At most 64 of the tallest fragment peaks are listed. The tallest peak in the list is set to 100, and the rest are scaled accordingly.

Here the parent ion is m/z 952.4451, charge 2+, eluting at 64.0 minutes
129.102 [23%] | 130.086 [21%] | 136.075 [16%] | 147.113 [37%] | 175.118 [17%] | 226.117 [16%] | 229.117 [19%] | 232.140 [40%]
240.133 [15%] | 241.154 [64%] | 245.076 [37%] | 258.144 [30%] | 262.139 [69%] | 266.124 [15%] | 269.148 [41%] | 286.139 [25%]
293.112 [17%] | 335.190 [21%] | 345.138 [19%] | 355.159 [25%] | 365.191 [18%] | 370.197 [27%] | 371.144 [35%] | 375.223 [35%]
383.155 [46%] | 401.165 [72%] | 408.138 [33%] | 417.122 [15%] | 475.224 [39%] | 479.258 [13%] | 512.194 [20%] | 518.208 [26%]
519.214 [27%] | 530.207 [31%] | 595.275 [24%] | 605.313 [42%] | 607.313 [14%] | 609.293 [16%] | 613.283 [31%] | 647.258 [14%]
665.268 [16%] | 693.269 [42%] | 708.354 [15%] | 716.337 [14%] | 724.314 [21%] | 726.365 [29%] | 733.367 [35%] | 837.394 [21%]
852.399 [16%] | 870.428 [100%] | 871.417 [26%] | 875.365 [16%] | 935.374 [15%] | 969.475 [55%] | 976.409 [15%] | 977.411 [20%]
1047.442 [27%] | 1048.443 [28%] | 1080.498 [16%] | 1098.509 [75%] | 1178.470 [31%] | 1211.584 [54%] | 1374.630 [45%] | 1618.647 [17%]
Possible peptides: {"N(+0.98)GLDEYLEVHQTELDK": "high"}
Modifications: deamidation on N1; Chemical formula: C82H126N20O32; Calculated monoisotopic mass: 1902.8847 Da; Precursor error: -4.8 ppm; Explained intensity: 38%; Bond coverage: 10 of 15; Source protein: Rho family-interacting cell polarization regulator 2 (RIPOR2, Q9Y4F9); Protein's organism: Homo sapiens; Precursor neutral mass: 1902.876 Da; Order not fixed by the main ion series: N1-L3, L7-V9, T12-E13
Peak labels:
- 129.10: y1-H2O
- 130.09: y1-NH3
- 136.08: Y immonium
- 147.11: y1
- 258.14: a3
- 262.14: y2
- 286.14: b3
- 365.19: int VHQ
- 375.22: y3
- 383.16: b4-H2O
- 401.17: b4
- 408.14: int DEY
- 479.26: int LEVH
- 512.19: b5-H2O
- 530.21: b5
- 605.31: y5
- 693.27: b6
- 716.34: y6-NH3
- 733.37: y6
- 870.43: y7

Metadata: The sample derives from Homo sapiens. Experimental condition: clinical group: histologically normal; time: adult; material: CD8+ T cells; extract: basic reversed-phase peptide fractionation; method: basic reversed-phase fractionation, LTQ Orbitrap Elite; fraction: 25. The protease here was trypsin. Peptides were fragmented with HCD.